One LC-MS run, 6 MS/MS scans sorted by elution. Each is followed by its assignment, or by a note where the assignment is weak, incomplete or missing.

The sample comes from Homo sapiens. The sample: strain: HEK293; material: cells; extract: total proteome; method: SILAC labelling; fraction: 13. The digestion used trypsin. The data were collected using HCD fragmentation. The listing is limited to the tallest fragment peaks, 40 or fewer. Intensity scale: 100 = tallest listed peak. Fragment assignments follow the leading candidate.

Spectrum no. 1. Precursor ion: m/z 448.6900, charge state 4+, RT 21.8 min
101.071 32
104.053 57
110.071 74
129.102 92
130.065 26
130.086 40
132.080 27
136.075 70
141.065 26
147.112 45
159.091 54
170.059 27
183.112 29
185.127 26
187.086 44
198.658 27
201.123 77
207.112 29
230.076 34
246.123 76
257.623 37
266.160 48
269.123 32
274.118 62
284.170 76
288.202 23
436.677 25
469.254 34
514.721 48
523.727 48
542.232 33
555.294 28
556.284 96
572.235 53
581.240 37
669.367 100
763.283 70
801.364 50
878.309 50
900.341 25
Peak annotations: y1 (147.112) | y2 (284.170) | y4 (555.294) | y6 (801.364) | y9^2 (523.727) | y10^2 (581.240) | b2 (274.118) | y1-H2O (129.102) | y1-NH3 (130.086) | y2-H2O (266.160) | y9-H2O^2 (514.721) | y10-H2O^2 (572.235) | b5-H2O (542.232) | a2 (246.123) | int DGG (230.076) | imm. Q (101.071) | imm. M (104.053) | imm. H (110.071) | imm. W (159.091)
Plausible peptides:
1. SWQGTADGGMMDRDHK (prob. 0.90)
Modifications: none
Source protein: Scaffold attachment factor B1 (SAFB, Q15424)
Taxon: Homo sapiens

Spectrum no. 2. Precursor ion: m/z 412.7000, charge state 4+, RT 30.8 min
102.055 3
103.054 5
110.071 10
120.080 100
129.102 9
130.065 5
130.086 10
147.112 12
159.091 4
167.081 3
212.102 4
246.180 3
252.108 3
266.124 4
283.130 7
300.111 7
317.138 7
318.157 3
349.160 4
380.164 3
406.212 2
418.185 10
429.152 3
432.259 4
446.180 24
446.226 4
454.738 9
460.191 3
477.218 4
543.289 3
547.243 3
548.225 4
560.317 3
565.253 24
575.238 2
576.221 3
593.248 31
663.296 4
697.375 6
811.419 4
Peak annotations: y1 (147.112) | y2 (246.180) | y3 (432.259) | y4 (560.317) | y5 (697.375) | y6 (811.419) | y6^2 (406.212) | y7^2 (454.738) | b2 (317.138) | b3 (446.180) | b4 (593.248) | y1-H2O (129.102) | y1-NH3 (130.086) | y4-NH3 (543.289) | y7-NH3^2 (446.226) | b2-NH3 (300.111) | b3-NH3 (429.152) | b4-H2O (575.238) | b4-NH3 (576.221) | a3 (418.185) | a4 (565.253) | int PN (212.102) | int NH (252.108) | int HQ (266.124) | int PNH (349.160) | int NHQ (380.164) | int PNHQ (477.218) | int PNHQW (663.296) | imm. E (102.055) | imm. H (110.071) | imm. F (120.080) | imm. W (159.091)
Plausible peptides:
1. C[Carbamidomethyl]REFFPNHQWVK (prob. 0.99)
Modifications: carbamidomethylation on C1
Source protein: Tyrosine-protein phosphatase non-receptor type 1 (PTPN1, P18031)
Taxon: Homo sapiens

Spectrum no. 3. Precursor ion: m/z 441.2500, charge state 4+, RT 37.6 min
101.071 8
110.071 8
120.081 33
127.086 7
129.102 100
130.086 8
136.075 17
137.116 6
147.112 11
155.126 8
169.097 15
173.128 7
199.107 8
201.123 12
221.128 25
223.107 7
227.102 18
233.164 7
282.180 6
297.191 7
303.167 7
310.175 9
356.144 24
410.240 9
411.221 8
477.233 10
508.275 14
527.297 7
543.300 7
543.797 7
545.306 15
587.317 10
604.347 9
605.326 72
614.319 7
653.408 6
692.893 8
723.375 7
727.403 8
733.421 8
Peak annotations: y1 (147.112) | y2 (310.175) | y3 (411.221) | y4 (508.275) | y5 (605.326) | y5^2 (303.167) | y6 (733.421) | y12^2 (692.893) | b5 (545.306) | y1-H2O (129.102) | y1-NH3 (130.086) | y5-H2O (587.317) | y9-H2O^2 (543.300) | y9-NH3^2 (543.797) | b5-H2O (527.297) | a2 (221.128) | int PA (169.097) | int PT (199.107) | int PAI (282.180) | int KPA (297.191) | int PAIQ (410.240) | imm. Q (101.071) | imm. F (120.081) | imm. Y (136.075)
Plausible peptides:
1. TFKPAIQELKPPTYK as its M+1 isotope (prob. 0.80)
2. TFKPAIQ[Deamidated]ELKPPTYK (prob. 0.10)
Deamidation and a 13C precursor both add about 1 Da.
Source protein: Small ribosomal subunit protein mS22 (MRPS22, P82650)
Taxon: Homo sapiens

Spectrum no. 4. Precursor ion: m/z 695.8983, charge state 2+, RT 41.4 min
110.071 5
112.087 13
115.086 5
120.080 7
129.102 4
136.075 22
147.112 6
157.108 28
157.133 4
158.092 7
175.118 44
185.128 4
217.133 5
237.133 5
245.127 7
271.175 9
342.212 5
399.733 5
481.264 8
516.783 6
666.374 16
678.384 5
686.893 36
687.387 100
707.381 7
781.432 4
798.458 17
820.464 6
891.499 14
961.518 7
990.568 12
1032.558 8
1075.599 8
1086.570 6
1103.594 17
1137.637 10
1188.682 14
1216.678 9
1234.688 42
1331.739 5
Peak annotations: y1 (175.118) | y6 (707.381) | y7 (820.464) | y8 (891.499) | y9 (990.568) | y10 (1137.637) | y11 (1234.688) | b7 (798.458) | b7^2 (399.733) | b8 (961.518) | b8^2 (481.264) | b9 (1032.558) | b9^2 (516.783) | b10 (1103.594) | b11 (1216.678) | y1-H2O (157.108) | y1-NH3 (158.092) | y2-NH3 (271.175) | y3-NH3 (342.212) | b2-NH3 (237.133) | b7-NH3 (781.432) | b10-NH3 (1086.570) | a10 (1075.599) | a11 (1188.682) | parent-H2O^2 (686.893) | parent-NH3^2 (687.387) | int AI-CO (157.133) | int AI (185.128) | int PF-CO (217.133) | int PF (245.127) | imm. R-NH3 (112.087) | imm. F (120.080) | imm. Y (136.075)
Plausible peptides:
1. RPFVAINYAAIR (prob. 0.99)
Modifications: none
Source protein: Metastasis-associated protein MTA3 (MTA3, Q9BTC8)
Taxon: Homo sapiens

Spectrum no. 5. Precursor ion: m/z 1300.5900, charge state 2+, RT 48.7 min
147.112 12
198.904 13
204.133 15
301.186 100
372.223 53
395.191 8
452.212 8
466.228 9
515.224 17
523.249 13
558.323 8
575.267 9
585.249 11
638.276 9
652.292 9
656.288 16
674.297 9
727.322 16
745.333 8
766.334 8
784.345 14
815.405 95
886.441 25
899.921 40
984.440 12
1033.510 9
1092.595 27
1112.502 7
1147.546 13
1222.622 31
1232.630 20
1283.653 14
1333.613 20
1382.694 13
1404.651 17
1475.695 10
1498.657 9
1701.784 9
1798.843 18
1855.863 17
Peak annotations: y1 (147.112) | y2 (204.133) | y3 (301.186) | y4 (372.223) | y6 (558.323) | y8 (815.405) | y9 (886.441) | y10 (1033.510) | y11 (1147.546) | y13 (1333.613) | y14 (1404.651) | y15 (1475.695) | y17 (1701.784) | y18 (1798.843) | y18^2 (899.921) | y19 (1855.863) | b7 (674.297) | b8 (745.333) | b6-H2O (585.249) | b7-H2O (656.288) | b8-H2O (727.322) | b9-H2O (784.345) | int PPEA (395.191) | int PPEAA (466.228) | int PC[Carbamidomethyl]SVA (515.224) | int PPEAAG (523.249)
Plausible peptides:
1. TEDSGLAAGPPEAAGENFAPC[Carbamidomethyl]SVAPGK (prob. 0.99)
Modifications: carbamidomethylation on C21
Source protein: FLYWCH family member 2 (FLYWCH2, Q96CP2)
Taxon: Homo sapiens

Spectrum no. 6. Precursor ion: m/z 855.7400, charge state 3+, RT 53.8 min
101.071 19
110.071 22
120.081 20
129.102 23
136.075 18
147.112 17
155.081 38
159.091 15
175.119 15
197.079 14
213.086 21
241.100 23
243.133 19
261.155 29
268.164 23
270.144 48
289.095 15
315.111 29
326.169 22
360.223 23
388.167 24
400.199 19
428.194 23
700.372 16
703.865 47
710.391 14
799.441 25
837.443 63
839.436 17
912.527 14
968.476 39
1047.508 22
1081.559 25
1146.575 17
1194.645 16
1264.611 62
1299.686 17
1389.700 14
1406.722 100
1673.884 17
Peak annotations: y1 (147.112) | y2 (261.155) | y3 (360.223) | y6 (710.391) | y7 (839.436) | y8 (968.476) | y9 (1081.559) | y10 (1194.645) | y12 (1406.722) | y12^2 (703.865) | y15 (1673.884) | y15^2 (837.443) | y1-H2O (129.102) | y12-NH3 (1389.700) | b3-H2O (270.144) | int PG (155.081) | int PD (213.086) | int IE (243.133) | int PGL (268.164) | int C[Carbamidomethyl]PG (315.111) | int LPD (326.169) | int C[Carbamidomethyl]PGL (428.194) | imm. H (110.071)
Plausible peptides:
1. SSIEDAQ[Deamidated]C[Carbamidomethyl]PGLPDLIEENHVVNK (prob. 0.75)
2. SSIEDAQC[Carbamidomethyl]PGLPDLIEENHVVNK as its M+1 isotope (prob. 0.10)
Deamidation and a 13C precursor both add about 1 Da.
Source protein: Disks large-associated protein 5 (DLGAP5, Q15398)
Taxon: Homo sapiens